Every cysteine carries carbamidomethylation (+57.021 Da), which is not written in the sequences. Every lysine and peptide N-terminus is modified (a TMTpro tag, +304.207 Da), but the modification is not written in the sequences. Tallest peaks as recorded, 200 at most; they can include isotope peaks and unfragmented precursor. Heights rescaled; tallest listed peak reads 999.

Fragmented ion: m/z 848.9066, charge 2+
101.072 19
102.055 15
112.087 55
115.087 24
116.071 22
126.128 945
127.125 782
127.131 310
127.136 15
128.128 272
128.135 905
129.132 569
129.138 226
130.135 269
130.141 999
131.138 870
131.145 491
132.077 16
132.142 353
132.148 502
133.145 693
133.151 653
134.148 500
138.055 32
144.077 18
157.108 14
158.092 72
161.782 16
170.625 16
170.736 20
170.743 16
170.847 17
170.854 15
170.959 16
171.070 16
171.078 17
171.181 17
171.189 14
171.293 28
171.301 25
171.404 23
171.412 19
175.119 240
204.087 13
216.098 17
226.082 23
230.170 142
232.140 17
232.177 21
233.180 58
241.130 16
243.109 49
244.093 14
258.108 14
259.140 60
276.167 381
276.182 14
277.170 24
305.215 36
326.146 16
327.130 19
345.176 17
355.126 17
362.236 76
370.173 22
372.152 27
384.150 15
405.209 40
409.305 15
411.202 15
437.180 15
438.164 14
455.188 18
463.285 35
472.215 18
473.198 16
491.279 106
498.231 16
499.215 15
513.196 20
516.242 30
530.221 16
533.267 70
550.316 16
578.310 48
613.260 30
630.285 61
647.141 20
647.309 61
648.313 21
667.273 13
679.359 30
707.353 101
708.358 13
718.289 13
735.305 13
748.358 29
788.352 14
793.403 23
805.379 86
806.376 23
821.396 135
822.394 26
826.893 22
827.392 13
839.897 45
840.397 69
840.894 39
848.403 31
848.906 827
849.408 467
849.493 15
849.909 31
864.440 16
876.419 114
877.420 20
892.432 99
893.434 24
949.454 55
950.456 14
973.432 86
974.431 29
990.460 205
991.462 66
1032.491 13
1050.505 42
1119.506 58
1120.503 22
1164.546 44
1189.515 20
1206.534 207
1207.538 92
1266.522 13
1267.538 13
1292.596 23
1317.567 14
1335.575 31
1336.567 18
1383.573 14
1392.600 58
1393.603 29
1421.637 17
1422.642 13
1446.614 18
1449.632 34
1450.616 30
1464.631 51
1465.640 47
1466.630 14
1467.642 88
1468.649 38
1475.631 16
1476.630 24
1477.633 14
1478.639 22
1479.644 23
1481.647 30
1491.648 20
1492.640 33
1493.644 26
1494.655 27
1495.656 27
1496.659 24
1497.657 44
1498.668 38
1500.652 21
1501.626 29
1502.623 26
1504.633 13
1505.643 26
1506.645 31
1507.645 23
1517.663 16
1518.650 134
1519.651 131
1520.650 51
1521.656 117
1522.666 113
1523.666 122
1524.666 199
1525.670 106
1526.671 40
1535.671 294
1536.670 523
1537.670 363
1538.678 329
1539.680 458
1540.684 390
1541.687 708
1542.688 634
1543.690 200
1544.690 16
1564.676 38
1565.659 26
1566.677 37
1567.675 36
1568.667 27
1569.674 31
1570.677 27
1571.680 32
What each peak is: 101.072 = imm(Q), 102.055 = imm(E), 112.087 = imm(R-NH3), 126.128 = reporter ion, 127.125 = reporter ion, 127.131 = reporter ion, 127.136 = reporter ion, 128.128 = reporter ion, 128.135 = reporter ion, 129.132 = reporter ion, 129.138 = reporter ion, 130.135 = reporter ion, 130.141 = reporter ion, 131.138 = reporter ion, 131.145 = reporter ion, 132.142 = reporter ion, 132.148 = reporter ion, 133.145 = reporter ion, 133.151 = reporter ion, 134.148 = reporter ion, 157.108 = y1-H2O, 158.092 = y1-NH3, 175.119 = y1, 243.109 = int. NAG, 259.140 = y2-NH3, 276.167 = y2, 277.170 = y2 isotope, 305.215 = tag ion, 362.236 = b1, 372.152 = int. NQE, 405.209 = y3, 463.285 = a2, 473.198 = int. TNQE, 491.279 = b2, 516.242 = y4-NH3, 533.267 = y4, 550.316 = a3, 578.310 = b3, 630.285 = y5-NH3, 647.309 = y5, 648.313 = y5 isotope, 679.359 = a4, 707.353 = b4, 708.358 = b4 isotope, 748.358 = y6, 788.352 = y7-NH3, 793.403 = a5, 805.379 = y7, 806.376 = y7 isotope, 821.396 = b5, 822.394 = b5 isotope, 839.897 = p-H2O++, 840.397 = p-NH3++, 840.894 = p-NH3++ isotope, 848.906 = p++, 849.408 = p++ isotope, 849.909 = p++ 2nd isotope, 864.440 = a6, 876.419 = y8, 877.420 = y8 isotope, 892.432 = b6, 893.434 = b6 isotope, 949.454 = b7, 950.456 = b7 isotope, 973.432 = y9-NH3, 974.431 = y9-NH3 isotope, 990.460 = y9, 991.462 = y9 isotope, 1032.491 = b8-H2O, 1050.505 = b8, 1119.506 = y10, 1120.503 = y10 isotope, 1164.546 = b9, 1189.515 = y11-NH3, 1206.534 = y11, 1207.538 = y11 isotope, 1292.596 = b10, 1317.567 = y12-H2O, 1335.575 = y12, 1336.567 = y12 isotope, 1421.637 = b11, 1422.642 = b11 isotope
Best match: GESENAGTNQETR, probability 99%
Mods: only the fixed ones
Calculated monoisotopic mass: 1695.7985 Da
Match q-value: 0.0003
Protein's organism: Homo sapiens

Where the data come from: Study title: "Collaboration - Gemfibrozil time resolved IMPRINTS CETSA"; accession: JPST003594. The sample derives from Homo sapiens. Sample conditions: strain: PC3; fraction: 12. Enzyme: trypsin. Acquired on Q Exactive with HCD.